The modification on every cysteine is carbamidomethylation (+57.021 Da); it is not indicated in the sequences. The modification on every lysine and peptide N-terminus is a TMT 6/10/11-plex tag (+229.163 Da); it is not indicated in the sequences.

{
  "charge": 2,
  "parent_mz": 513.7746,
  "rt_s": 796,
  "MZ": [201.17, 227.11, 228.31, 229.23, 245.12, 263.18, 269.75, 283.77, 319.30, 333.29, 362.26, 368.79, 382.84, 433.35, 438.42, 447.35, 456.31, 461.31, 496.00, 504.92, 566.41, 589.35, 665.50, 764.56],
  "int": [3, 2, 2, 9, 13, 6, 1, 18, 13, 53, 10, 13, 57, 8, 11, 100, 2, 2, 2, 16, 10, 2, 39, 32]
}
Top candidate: AHQVVED
Conf.: secure, 99%
Calculated mass: 1025.5345 Da; Explained intensity: 83%; Backbone bonds with an ion: 5 of 6; Order not shown by the fragments: A1-H2
Ions assigned:
245.12,y2-H2O
263.18,y2
333.29,b4++
362.26,y3
382.84,b5++
438.42,b2
447.35,b6++
461.31,y4
504.92,parent-H2O++
566.41,b3
589.35,y5
665.50,b4
764.56,b5

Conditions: Sample organism: Homo sapiens. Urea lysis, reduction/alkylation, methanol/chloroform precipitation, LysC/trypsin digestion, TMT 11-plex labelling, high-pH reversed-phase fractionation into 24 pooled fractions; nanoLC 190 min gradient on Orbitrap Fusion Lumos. Digestion enzyme: trypsin. Tandem mass spectra were obtained on Orbitrap Fusion Lumos by means of CID fragmentation. MS2 resolution: low (0.5 m/z tolerance).